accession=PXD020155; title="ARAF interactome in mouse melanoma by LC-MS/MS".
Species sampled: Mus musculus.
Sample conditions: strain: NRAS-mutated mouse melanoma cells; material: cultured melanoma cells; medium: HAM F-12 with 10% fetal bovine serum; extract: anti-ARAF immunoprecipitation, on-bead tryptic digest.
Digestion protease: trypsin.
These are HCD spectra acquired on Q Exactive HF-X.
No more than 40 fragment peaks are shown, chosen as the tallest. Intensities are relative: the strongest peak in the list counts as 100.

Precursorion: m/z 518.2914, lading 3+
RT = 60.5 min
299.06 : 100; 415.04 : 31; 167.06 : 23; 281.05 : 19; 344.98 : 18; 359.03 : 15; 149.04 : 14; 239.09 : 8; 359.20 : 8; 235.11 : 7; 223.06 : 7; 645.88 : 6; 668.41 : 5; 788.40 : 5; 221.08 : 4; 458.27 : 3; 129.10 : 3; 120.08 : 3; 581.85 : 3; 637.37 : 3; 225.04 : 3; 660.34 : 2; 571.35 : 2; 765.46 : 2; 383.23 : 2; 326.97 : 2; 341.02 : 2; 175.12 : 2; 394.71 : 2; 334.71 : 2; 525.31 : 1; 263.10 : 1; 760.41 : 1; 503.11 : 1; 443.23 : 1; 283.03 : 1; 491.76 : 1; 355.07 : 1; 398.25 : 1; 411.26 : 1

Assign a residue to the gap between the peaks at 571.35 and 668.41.
The gap equals 97.06 and corresponds to proline (P), which has a residue mass of 97.05.

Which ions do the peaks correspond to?
* 175.12 = y1
* 359.20 = y3
* 458.27 = y4
* 571.35 = y5
* 668.41 = y6
* 334.71 = y6 2+
* 765.46 = y7
* 383.23 = y7 2+
* 525.31 = y9 2+
* 581.85 = y10 2+
* 645.88 = y11 2+
* 263.10 = b2
* 660.34 = b5
* 788.40 = b6
* 394.71 = b6 2+
* 443.23 = b7 2+
* 491.76 = b8 2+
* 637.37 = y11-NH3 2+
* 235.11 = a2
* 760.41 = a6
* 120.08 = F immonium

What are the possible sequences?
1. DFQLRQPPLVPSR (confidence 0.99)

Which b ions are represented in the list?
b2, b5, b6, b7 and b8.

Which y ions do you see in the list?
y1, y3, y4, y5, y6, y7, y9, y10 and y11.

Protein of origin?
Disabled homolog 2 (Dab2, P98078), residues 655 to 667.

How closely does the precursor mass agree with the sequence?
Using the theoretical m/z of 518.2913, one obtains an error of +0.1 ppm.